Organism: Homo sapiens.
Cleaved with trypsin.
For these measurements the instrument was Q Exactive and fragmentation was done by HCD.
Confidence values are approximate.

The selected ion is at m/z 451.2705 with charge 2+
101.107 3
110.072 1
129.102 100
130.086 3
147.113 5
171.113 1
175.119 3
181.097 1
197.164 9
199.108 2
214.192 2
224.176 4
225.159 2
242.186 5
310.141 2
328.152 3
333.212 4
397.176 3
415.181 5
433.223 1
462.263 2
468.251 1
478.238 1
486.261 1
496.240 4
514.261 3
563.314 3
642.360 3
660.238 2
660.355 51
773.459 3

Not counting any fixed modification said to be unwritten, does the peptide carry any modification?
Negative.

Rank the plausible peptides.
KIPTESVK [0.99]

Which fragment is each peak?
147.113: y1
333.212: y3
462.263: y4
660.355: y6
242.186: b2
129.102: y1-H2O
130.086: y1-NH3
224.176: b2-H2O
225.159: b2-NH3
101.107: a1
214.192: a2
310.141: internal PTE-H2O
328.152: internal PTE
415.181: internal PTES

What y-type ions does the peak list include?
y1, y3, y4 and y6.

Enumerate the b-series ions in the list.
b2.

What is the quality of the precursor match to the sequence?
theoretical_mz=451.2713; error=-1.8 ppm.